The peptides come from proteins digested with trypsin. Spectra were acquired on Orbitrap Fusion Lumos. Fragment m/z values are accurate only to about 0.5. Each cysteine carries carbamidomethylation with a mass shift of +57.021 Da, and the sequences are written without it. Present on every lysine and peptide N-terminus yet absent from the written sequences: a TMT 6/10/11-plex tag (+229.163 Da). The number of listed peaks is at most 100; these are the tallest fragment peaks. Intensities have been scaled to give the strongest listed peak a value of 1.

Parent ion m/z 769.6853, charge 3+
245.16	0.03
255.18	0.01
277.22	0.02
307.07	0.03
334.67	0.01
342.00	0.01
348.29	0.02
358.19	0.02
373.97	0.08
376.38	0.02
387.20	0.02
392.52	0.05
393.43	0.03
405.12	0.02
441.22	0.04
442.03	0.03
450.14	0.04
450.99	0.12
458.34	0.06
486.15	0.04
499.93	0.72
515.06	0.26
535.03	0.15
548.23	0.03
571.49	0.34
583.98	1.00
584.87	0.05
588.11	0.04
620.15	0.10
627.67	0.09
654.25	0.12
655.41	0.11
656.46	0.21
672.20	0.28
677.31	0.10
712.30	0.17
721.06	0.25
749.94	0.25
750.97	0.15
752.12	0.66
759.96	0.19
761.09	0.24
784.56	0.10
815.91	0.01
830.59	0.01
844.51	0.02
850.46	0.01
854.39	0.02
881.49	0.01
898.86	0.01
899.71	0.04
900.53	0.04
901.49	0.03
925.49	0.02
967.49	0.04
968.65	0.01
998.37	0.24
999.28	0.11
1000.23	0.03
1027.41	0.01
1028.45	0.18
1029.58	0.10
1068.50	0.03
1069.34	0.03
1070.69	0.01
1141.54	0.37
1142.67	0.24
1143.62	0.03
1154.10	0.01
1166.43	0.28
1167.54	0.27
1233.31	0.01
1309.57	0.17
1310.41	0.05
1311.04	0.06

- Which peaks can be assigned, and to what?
  458.34: b2, 486.15: y9-H3PO4 2+, 499.93: y8 2+, 535.03: y9 2+ or y10-H3PO4 2+, 571.49: b9 2+, 583.98: y10 2+, 620.15: b10 2+, 656.46: b4, 677.31: y5, 784.56: b6, 998.37: y8, 999.28: y8 M+1, 1028.45: b8, 1029.58: b8 M+1, 1068.50: y10-H3PO4, 1069.34: y9, 1141.54: b9, 1142.67: b9 M+1, 1166.43: y10, 1309.57: b11, 1310.41: b11 M+1

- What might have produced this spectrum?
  {"DLPTGADELPAPGS[Phospho]PEM[Oxidation]ER": "confident, 99%"}

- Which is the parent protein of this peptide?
  Phosphoinositide 3-kinase regulatory subunit 6 (PIK3R6, Q5UE93), residues 345 to 363.